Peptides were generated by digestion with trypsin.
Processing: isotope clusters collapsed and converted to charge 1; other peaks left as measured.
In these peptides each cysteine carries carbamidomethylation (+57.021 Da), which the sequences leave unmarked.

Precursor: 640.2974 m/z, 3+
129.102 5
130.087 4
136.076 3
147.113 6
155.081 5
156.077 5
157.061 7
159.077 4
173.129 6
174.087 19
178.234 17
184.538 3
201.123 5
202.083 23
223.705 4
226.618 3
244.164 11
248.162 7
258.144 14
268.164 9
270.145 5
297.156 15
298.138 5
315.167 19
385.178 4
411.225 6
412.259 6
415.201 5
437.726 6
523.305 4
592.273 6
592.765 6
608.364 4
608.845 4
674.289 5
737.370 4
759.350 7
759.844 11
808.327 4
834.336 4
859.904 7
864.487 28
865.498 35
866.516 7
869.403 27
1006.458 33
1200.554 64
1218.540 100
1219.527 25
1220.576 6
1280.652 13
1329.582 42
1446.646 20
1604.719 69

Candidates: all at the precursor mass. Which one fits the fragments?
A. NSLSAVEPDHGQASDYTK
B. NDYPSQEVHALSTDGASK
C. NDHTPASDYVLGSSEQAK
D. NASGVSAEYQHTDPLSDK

Option A.

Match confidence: very strong
Peak identities: 129.102 = y1-H2O+ | 130.087 = y1-NH3+ | 136.076 = imm(Y) | 147.113 = y1+ | 159.077 = internal SA | 173.129 = internal SL-CO | 174.087 = a2+ | 201.123 = internal SL | 202.083 = b2+ | 248.162 = y2+ | 258.144 = internal SAV | 297.156 = b3-H2O+ | 298.138 = b3-NH3+ | 315.167 = b3+ | 411.225 = y3+ | 674.289 = y12++ | 759.350 = y14++ | 869.403 = y8+ | 1006.458 = y9+ | 1218.540 = y11+ | 1329.582 = y12-H2O+ | 1446.646 = y13+ | 1604.719 = y15+